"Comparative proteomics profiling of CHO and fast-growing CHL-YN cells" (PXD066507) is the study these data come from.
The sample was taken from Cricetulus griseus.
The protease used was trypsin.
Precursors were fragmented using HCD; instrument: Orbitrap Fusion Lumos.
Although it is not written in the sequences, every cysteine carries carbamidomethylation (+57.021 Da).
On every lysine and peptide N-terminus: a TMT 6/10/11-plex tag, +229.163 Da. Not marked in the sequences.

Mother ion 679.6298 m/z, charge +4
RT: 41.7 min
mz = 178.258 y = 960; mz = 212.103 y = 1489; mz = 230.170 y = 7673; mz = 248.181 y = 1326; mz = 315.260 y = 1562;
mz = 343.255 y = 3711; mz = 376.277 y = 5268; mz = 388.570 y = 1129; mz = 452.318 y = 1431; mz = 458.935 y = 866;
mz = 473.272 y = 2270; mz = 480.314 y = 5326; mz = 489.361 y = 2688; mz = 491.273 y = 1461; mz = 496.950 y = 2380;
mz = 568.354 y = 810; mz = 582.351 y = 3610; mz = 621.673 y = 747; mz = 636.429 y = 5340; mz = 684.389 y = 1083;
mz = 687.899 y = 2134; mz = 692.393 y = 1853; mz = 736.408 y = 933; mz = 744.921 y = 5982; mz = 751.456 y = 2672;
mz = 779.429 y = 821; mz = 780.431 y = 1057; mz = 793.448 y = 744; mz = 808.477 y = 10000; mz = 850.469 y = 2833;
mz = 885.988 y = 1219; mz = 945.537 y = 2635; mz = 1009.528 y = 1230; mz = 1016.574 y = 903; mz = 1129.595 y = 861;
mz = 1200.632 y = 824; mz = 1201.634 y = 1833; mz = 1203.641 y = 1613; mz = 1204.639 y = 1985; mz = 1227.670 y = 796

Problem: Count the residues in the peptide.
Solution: The peptide is 18 residues long.

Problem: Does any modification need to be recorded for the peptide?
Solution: Nope.

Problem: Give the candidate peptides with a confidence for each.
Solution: LHPDKNPNNPNAHGDFLK
Assignment confidence: 99%

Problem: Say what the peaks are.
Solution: 212.103 [internal NP]; 230.170 [intact tag]; 315.260 [a1]; 343.255 [b1]; 376.277 [y1]; 388.570 [b6+++]; 452.318 [a2]; 458.935 [b8+++]; 473.272 [y6++]; 480.314 [b2]; 489.361 [y2]; 496.950 [b9+++]; 582.351 [b6++]; 636.429 [y3]; 684.389 [internal PDKN]; 687.899 [b8++]; 692.393 [b4]; 736.408 [b9-NH3++]; 744.921 [b9++]; 751.456 [y4]; 793.448 [b10++]; 808.477 [y5]; 850.469 [b11++]; 885.988 [b12++]; 945.537 [y6]; 1016.574 [y7]; 1227.670 [y9]

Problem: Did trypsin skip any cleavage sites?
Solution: 1 altogether: after K5.